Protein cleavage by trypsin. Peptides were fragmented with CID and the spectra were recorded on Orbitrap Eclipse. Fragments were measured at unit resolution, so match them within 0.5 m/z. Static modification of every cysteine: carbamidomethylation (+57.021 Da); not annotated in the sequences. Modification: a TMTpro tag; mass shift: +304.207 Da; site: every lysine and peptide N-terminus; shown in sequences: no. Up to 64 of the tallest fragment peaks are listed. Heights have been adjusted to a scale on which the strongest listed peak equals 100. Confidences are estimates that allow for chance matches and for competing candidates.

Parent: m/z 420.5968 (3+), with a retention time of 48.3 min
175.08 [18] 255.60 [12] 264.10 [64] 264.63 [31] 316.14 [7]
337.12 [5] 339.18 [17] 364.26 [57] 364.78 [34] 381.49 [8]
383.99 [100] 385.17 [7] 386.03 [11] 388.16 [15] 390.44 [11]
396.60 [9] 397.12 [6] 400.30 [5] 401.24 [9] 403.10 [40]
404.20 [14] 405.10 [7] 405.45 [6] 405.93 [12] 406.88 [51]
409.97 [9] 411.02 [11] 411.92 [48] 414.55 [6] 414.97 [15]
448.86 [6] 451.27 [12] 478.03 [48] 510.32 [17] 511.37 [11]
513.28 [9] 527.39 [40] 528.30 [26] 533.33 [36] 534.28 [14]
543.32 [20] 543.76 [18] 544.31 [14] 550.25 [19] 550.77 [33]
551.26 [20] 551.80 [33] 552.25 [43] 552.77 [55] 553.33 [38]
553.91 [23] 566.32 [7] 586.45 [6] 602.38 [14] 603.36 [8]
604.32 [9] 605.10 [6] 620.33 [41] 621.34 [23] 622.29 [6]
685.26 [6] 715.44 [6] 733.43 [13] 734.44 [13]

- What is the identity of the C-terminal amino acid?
  The residue is arginine (R).

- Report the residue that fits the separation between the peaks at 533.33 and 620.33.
  The difference is 87.00, which corresponds to serine (S), residue mass 87.03.

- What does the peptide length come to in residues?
  Peptide length = 8 residues.

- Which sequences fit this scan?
  VESIPVRR (very strong, 99%)

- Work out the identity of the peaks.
  175.08 y1; 264.10 y4²⁺; 364.26 y6²⁺; 406.88 b5-H2O²⁺; 527.39 y4; 533.33 b2; 534.28 b2 isotope; 543.32 b7²⁺; 602.38 b3-H2O; 620.33 b3; 715.44 b4-H2O; 733.43 b4

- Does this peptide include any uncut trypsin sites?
  Cleavage was missed after R7, for a total of 1.

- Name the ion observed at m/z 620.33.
  The signal at m/z 620.33 corresponds to b3, namely the first 3 residues (VES), charge 1+.

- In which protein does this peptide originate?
  histidine kinase (KY5_5367, A0A291QG16), residues 106 to 113 (shared; other genes: 1).